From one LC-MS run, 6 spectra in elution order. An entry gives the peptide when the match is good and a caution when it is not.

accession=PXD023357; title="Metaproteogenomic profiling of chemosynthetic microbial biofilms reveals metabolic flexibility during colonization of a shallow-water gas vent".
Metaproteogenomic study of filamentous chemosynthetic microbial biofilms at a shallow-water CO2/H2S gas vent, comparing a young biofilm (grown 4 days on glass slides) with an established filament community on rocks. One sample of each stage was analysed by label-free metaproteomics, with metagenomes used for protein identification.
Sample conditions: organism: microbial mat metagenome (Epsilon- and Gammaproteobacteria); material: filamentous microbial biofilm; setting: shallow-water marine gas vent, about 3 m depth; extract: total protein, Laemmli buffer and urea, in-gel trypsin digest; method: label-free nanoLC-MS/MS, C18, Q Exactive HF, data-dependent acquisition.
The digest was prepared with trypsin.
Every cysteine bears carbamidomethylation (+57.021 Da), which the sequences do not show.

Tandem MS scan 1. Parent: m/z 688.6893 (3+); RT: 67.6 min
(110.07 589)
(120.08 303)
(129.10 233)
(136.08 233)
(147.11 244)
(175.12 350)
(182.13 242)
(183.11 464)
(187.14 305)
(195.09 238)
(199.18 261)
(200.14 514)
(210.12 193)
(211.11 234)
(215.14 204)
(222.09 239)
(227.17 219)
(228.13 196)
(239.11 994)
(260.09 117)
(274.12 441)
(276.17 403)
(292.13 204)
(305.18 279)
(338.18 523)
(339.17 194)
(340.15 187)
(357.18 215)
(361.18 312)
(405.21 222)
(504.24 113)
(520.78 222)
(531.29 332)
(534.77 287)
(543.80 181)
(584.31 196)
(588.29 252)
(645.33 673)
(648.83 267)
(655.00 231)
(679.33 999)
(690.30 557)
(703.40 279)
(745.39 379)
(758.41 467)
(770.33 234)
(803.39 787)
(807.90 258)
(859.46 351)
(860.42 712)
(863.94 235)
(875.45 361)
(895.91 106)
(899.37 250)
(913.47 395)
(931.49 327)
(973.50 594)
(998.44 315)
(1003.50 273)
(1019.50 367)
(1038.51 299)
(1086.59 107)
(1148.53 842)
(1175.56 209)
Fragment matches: 147.11 y1 +K, 305.18 y3 +GT, 703.40 y7, 875.45 y9 +GN[+0.9840], 1038.51 y10 +Y, 1175.56 y11 +H, 588.29 y11++, 863.94 y16++, 913.47 y17++ +V, 655.00 y18+++ +H, 239.11 b2 +TH, 338.18 b3 +V, 129.10 y1-H2O, 110.07 imm. H, 136.08 imm. Y
Best hit: THVLSHTIHYGN[+0.9840]GVIEGTK 45%; or THVLSHTLHYGN[+0.9840]GVIEGTK 45%
The I/L forms fit the peaks equally well.
Neutral mass: 2063.046 Da

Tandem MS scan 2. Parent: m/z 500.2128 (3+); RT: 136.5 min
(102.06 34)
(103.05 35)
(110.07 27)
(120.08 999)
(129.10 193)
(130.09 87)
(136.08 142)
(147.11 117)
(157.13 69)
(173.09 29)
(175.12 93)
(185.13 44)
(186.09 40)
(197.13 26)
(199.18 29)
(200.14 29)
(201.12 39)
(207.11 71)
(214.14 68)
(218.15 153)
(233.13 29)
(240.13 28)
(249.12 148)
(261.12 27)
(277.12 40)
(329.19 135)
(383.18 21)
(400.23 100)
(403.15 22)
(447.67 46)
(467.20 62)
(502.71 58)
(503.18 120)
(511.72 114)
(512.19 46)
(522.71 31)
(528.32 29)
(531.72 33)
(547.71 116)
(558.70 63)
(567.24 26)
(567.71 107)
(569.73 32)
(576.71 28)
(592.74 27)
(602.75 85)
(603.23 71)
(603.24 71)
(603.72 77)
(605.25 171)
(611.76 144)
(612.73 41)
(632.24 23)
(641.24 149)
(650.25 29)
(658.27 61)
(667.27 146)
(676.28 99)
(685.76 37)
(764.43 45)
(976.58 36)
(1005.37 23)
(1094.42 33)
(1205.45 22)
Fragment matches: 147.11 y1 +K, 218.15 y2 +A, 511.72 y8++, 611.76 y10++ +AE, 676.28 y11++ +E, 277.12 b2 +FE, 129.10 y1-H2O, 130.09 y1-NH3, 200.14 y2-H2O, 201.12 y2-NH3, 502.71 y8-H2O++, 567.24 y9-H2O++, 602.75 y10-H2O++, 603.24 y10-NH3++, 667.27 y11-H2O++, 249.12 a2, 233.13 internal YP-CO, 261.12 internal YP, 102.06 imm. E, 120.08 imm. F, 136.08 imm. Y
Best hit: FEAELYPFMDAK, carrying a calcium ion in place of two protons (+37.947 Da) at an undetermined site 40%
Neutral mass: 1497.617 Da

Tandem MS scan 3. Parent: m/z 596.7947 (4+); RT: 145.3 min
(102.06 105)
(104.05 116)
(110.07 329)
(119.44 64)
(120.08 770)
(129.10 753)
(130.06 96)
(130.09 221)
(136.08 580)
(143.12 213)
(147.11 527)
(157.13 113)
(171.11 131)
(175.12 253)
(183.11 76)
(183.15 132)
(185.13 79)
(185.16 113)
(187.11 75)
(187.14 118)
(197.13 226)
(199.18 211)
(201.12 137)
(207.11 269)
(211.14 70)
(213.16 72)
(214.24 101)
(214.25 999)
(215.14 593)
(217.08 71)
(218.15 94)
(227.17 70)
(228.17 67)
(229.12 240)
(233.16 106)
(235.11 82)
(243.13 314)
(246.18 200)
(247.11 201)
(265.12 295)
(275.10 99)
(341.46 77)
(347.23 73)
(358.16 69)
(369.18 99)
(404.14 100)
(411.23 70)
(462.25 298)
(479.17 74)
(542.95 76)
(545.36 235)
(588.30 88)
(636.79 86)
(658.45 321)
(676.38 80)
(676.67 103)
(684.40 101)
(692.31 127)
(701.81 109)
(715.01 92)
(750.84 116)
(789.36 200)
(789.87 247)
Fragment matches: 147.11 y1 +K, 246.18 y2 +V, 462.25 y4 +SE, 676.38 y6 +TI, 636.79 y12++, 750.84 y14++ +VE, 243.13 b2 +LE, 358.16 b3 +D, 789.36 b15++, 129.10 y1-H2O, 130.09 y1-NH3, 228.17 y2-H2O, 692.31 y13-H2O++, 215.14 a2, 102.06 imm. E, 104.05 imm. M, 789.87 b15++ isotope
Best hit: LEDVKDALVEAGIEGMTISEVK + a calcium ion in place of two protons (+37.947 Da) (site open) 40%
Neutral mass: 2383.150 Da

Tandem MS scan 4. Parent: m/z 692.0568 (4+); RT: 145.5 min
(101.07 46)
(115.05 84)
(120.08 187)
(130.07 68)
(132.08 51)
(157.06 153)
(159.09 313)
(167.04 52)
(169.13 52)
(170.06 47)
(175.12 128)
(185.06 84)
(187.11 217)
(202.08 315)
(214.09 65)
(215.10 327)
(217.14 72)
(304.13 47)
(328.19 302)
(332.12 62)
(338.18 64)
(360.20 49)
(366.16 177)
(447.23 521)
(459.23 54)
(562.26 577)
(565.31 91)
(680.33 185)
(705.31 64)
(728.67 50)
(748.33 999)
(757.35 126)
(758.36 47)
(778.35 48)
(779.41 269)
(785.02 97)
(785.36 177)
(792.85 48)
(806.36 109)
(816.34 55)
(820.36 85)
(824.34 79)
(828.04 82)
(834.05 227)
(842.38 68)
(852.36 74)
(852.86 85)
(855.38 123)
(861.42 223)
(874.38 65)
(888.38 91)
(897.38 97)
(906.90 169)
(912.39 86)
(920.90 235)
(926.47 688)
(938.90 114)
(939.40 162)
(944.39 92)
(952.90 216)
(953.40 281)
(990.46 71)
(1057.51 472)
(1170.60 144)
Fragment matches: no assignments
Best hit: unassigned
Neutral mass: 2764.198 Da

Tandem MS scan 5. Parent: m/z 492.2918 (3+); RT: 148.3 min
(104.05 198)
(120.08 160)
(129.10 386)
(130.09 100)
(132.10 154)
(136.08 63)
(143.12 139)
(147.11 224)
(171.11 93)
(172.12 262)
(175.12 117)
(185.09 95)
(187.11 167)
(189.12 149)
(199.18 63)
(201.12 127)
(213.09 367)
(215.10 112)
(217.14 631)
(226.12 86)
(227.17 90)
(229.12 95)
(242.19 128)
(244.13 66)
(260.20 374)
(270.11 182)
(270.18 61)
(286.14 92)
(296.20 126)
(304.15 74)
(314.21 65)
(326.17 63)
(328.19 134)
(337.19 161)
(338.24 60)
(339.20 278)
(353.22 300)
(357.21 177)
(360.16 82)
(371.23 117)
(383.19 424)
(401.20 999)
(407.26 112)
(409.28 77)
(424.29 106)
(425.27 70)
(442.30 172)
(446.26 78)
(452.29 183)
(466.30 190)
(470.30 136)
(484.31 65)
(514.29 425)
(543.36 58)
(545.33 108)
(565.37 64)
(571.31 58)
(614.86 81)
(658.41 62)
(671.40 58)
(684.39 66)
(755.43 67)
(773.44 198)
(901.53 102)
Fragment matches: 147.11 y1 +K, 260.20 y2 +I, 446.26 y4 +AD, 545.33 y5 +V, 658.41 y6 +I, 773.44 y7 +D, 901.53 y8 +K, 614.86 y11++ +DVL, 671.40 y12++ +I, 360.16 b3 +MID, 129.10 y1-H2O, 130.09 y1-NH3, 242.19 y2-H2O, 357.21 y3-H2O, 755.43 y7-H2O, 217.14 a2, 286.14 internal VAD, 328.19 internal IDV, 470.30 internal LKDI, 104.05 imm. M
Best hit: MIDVLKDIVADIK isolated at M+2 90%
Mods: none | Molecular formula: C66H117N15O20S | Theoretical neutral mass: 1471.8320 Da | Intensity explained: 33% | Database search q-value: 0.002 | Neutral mass: 1473.854 Da (M+2 peak)

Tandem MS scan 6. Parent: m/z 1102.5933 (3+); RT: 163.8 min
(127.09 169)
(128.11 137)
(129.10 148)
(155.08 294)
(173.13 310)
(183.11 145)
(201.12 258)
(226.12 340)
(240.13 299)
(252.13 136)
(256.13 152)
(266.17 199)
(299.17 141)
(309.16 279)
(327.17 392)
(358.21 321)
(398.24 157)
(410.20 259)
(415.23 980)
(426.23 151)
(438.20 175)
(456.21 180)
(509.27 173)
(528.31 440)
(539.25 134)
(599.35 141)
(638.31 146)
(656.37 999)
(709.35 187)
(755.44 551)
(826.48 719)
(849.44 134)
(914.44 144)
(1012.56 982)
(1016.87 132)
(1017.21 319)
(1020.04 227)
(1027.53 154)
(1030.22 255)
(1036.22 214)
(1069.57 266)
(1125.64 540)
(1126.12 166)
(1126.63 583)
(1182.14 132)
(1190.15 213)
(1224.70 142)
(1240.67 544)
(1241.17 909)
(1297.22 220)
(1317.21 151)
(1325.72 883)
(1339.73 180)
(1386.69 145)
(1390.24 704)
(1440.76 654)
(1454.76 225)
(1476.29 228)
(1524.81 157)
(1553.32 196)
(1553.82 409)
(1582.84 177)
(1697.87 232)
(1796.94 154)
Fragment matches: no assignments
Best hit: unassigned
Neutral mass: 3304.758 Da